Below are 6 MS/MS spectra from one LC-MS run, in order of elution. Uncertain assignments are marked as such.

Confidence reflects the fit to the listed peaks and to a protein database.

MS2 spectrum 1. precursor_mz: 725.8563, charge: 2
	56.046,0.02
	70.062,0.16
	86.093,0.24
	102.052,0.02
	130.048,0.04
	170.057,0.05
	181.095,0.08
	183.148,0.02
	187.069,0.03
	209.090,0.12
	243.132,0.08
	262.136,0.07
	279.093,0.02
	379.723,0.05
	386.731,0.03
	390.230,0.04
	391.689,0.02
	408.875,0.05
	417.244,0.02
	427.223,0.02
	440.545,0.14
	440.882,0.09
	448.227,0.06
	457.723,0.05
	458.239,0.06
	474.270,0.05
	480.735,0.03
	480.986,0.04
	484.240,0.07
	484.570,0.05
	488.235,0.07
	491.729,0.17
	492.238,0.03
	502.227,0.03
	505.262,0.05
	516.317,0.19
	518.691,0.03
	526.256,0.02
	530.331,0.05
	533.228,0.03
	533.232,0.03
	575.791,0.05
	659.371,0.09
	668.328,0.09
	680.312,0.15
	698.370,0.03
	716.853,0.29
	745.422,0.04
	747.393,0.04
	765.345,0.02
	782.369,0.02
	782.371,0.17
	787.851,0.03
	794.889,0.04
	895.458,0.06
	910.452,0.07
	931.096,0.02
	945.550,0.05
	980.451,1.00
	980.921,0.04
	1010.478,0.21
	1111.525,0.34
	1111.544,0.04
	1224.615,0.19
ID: EPLTDINYDKDK
Conf.: very high, 99%
Assigned peaks: y2 (262.136) | y3 (390.230) | y4 (505.262) | y5 (668.328) | y6 (782.369) | y6^2 (391.689) | y7 (895.458) | y7^2 (448.227) | y8 (1010.478) | y9 (1111.525) | y10 (1224.615) | y4-NH3 (488.235) | y6-NH3 (765.345) | b2-H2O (209.090) | precursor-H2O^2 (716.853) | P immonium (70.062)

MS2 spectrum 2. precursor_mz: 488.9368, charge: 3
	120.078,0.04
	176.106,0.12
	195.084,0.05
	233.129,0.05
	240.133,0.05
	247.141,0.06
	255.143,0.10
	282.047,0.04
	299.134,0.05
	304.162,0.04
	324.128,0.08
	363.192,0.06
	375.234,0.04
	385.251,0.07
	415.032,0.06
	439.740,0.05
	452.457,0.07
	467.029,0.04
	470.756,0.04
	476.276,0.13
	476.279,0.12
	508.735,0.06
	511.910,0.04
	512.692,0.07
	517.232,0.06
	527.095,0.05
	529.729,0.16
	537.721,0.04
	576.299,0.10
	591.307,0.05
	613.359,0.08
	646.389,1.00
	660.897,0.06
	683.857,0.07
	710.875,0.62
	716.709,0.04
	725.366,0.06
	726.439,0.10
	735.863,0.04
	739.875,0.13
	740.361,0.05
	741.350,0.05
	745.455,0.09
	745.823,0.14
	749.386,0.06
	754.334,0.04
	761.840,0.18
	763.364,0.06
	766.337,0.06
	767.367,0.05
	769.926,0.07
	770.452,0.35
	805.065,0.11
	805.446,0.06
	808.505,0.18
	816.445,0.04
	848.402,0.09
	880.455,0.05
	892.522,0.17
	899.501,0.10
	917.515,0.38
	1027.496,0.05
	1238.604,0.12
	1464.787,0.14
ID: IKEIEIYNVSEK
Conf.: high, 90%
Assigned peaks: y3 (363.192) | y5 (576.299) | b5 (613.359) | b6 (726.439) | precursor (1464.787)

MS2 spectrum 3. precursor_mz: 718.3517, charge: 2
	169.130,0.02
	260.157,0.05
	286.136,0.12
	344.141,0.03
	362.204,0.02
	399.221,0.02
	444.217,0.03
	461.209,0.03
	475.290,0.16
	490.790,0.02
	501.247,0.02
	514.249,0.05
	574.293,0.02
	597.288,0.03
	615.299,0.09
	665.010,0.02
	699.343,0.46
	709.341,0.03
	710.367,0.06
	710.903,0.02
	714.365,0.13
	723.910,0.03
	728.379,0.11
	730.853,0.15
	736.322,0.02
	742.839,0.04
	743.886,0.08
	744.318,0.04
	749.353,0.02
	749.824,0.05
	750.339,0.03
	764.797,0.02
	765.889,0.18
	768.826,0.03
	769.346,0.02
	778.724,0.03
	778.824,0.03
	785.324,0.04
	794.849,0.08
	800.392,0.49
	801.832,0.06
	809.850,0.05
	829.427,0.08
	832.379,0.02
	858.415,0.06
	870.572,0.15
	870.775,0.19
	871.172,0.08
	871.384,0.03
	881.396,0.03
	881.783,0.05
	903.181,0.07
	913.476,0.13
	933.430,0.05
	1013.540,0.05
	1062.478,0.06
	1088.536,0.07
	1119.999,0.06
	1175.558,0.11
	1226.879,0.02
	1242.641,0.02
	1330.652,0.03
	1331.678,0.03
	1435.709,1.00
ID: LFIETEELGNDR
Conf.: high, 90%
Assigned peaks: y4 (461.209) | y5 (574.293) | y7 (832.379) | y8 (933.430) | y9 (1062.478) | y10 (1175.558) | precursor-H2O^2 (709.341) | precursor (1435.709)

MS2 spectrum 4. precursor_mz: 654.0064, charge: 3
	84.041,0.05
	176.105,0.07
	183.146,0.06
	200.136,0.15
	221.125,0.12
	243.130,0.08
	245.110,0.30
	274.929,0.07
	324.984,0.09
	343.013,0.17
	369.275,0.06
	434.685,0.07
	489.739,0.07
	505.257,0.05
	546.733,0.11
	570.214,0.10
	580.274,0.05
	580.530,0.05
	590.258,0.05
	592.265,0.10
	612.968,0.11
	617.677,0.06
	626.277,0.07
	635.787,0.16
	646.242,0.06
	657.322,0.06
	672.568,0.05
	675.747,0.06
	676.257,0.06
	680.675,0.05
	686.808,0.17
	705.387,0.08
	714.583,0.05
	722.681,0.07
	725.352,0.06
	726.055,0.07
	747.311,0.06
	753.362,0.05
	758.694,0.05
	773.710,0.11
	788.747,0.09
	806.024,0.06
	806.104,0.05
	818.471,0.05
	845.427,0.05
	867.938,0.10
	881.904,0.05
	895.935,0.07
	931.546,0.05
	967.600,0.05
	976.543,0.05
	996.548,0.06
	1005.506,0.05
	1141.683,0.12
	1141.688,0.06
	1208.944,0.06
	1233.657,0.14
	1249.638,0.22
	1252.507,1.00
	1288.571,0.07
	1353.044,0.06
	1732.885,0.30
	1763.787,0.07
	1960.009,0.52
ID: NIDEVYHLASILSATGEK
Conf.: high, 90%
Assigned peaks: y7 (705.387) | y8 (818.471) | y10 (976.543) | y16 (1732.885)

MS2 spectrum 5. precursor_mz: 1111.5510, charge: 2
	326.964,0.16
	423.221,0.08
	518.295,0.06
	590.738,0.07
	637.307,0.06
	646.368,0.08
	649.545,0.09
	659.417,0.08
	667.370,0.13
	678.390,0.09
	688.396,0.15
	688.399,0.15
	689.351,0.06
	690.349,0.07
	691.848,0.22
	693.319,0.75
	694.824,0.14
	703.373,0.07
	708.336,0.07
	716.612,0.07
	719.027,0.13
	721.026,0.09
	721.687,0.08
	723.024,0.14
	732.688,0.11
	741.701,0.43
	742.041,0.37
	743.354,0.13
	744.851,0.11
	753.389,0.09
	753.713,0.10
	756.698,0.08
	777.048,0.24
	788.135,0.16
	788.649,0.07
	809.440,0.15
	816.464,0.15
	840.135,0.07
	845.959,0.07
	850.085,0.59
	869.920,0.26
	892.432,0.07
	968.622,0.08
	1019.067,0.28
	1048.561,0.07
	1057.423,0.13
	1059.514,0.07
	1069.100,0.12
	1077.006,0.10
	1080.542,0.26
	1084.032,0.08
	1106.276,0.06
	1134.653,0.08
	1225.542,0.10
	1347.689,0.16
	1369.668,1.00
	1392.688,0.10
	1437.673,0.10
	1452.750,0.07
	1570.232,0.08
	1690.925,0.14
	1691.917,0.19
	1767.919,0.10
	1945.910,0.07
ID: DLDNQALSSFSDIQGLELTR
Conf.: low, 60%
Other possibilities: something else [low, 40%]
Assigned peaks: y4 (518.295) | y6 (688.399) | y7 (816.464) | y13 (1452.750) | y12-H2O (1347.689)

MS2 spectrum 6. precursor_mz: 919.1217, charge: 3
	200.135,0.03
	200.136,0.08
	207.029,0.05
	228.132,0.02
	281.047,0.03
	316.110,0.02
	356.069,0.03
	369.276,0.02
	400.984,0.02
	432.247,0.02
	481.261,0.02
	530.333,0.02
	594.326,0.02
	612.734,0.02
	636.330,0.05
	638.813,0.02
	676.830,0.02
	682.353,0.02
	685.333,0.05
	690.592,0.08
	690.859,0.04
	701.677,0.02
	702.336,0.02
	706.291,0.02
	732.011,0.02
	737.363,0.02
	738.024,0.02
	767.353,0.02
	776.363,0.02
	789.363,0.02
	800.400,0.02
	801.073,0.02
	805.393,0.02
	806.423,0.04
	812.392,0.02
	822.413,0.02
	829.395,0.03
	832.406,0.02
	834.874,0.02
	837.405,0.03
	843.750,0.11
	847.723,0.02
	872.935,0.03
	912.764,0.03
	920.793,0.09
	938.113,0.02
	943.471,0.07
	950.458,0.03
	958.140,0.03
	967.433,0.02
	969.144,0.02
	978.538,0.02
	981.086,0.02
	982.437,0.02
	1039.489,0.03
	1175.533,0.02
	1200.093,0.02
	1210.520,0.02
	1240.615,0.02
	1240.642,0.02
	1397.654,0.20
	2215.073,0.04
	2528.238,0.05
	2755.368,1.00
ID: NIEAITDHELEHIFDLTQGFVEGK
Conf.: high, 90%
Assigned peaks: y4 (432.247) | y6 (636.330) | y9 (978.538) | y11 (1240.615) | y19 (2215.073) | y21^2 (1200.093) | y21^3 (800.400) | y22 (2528.238) | b2 (228.132) | y9-NH3^2 (481.261) | y13-NH3^2 (737.363) | a2 (200.136) | precursor (2755.368)

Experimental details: The material is from Cuniculiplasma divulgatum. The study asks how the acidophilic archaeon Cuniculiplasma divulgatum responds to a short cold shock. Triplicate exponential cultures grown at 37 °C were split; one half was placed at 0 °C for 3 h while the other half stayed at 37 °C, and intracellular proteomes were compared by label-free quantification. Recorded for this sample: strain: S5 (JCM 30642T); material: cells; medium: modified DSMZ medium 88. Digestion: trypsin.